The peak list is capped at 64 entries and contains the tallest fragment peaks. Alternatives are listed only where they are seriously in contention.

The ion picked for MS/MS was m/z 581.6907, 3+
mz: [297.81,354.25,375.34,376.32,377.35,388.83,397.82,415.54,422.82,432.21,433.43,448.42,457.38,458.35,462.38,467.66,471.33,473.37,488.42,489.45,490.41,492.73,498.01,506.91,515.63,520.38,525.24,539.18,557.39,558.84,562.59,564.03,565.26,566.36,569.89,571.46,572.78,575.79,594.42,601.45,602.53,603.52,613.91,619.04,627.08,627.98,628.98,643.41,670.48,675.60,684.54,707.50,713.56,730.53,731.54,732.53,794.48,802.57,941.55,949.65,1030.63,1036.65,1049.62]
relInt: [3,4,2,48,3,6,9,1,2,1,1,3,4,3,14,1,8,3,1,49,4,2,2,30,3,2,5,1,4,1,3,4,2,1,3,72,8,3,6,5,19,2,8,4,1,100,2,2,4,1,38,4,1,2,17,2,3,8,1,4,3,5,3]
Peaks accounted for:
b3^2 297.81
b4^2 354.25
y1 376.32
y1 isotope 377.35
b5-18^2 388.83
b5^2 397.82
b2 457.38
b6-18^2 462.38
y2 489.45
y2 isotope 490.41
b7^2 506.91
b8^2 571.46
b3 594.42
y3 602.53
y3 isotope 603.52
b9^2 627.98
b10^2 684.54
b4 707.50
y4 731.54
y4 isotope 732.53
b5 794.48
y5 802.57
b6 941.55
y6 949.65
y7 1036.65
Proposed peptides:
1) (tmt)-LNHLSFAELLK(tmt): 99%
PTMs: a TMT 6/10/11-plex tag on the N-terminus and a TMT 6/10/11-plex tag on K11; Calculated monoisotopic mass: 1742.0496 Da; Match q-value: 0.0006; Source protein: Trafficking protein particle complex subunit 8 (TRAPPC8, Q9Y2L5); Residues the ladder does not order: L1-N2

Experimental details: Species of origin: Homo sapiens. The proteins were cleaved with trypsin. Instrument: Orbitrap Fusion Lumos, CID. Fragment masses are of low resolution, good to about 0.5 m/z.